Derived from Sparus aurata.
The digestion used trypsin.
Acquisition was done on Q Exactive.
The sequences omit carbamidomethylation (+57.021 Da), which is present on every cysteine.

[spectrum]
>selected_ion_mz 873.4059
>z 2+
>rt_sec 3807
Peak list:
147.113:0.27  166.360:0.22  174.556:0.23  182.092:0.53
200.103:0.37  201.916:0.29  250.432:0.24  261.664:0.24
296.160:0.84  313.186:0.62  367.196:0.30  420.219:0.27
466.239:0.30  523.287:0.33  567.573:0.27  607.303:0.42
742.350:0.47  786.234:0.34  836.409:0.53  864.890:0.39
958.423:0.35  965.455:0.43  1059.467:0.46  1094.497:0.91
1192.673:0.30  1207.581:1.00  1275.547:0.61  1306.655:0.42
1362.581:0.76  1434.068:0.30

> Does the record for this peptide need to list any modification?
Modifications to report: none.

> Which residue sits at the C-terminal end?
Arginine, written R.

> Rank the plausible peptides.
QALASTDTTDFEYQR
Confidence: 0.99

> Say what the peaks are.
182.092 b2-H2O, 200.103 b2, 296.160 b3-NH3, 313.186 b3, 367.196 b4-NH3, 466.239 y3, 742.350 y5, 864.890 precursor-NH3(2+), 958.423 y7, 1059.467 y8, 1275.547 y10, 1362.581 y11

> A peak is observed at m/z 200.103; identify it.
m/z 200.103 is b2: the first 2 residues (QA), charge 1+.

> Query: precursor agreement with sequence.
Calc. m/z 873.4025, error +3.9 ppm.

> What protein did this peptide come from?
Complement component C7 (c7b, A0A671WVD4), residues 358 to 372.